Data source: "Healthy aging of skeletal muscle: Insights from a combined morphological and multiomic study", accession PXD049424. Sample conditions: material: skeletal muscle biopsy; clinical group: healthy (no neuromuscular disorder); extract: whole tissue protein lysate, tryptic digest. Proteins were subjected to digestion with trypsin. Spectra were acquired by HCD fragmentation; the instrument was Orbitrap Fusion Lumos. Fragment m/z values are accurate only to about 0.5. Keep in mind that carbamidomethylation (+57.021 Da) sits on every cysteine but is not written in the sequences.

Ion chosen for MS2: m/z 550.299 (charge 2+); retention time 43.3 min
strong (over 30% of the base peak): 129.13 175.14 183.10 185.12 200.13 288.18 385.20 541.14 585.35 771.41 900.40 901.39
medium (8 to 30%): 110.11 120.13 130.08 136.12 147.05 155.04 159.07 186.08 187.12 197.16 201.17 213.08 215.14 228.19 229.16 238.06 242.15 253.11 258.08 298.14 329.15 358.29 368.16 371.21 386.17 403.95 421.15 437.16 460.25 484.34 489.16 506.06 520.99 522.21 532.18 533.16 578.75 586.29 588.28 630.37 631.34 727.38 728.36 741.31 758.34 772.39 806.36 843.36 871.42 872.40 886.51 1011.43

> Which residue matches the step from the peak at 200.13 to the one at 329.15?
Subtraction gives 129.02, which matches the residue mass of glutamate (E) (129.04).

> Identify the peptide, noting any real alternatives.
AQEWTVPIR, firm

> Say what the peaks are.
{"175.14": "y1", "288.18": "y2", "385.20": "y3", "484.34": "y4", "585.35": "y5", "771.41": "y6", "900.40": "y7", "200.13": "b2", "329.15": "b3", "183.10": "b2-NH3", "588.28": "a5", "541.14": "prec-H2O²⁺", "159.07": "Imm-W", "386.17": "y3 isotope", "586.29": "y5 isotope", "772.39": "y6 isotope", "901.39": "y7 isotope"}

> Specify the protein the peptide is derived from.
Obscurin (OBSCN, Q5VST9), residues 6305 to 6313.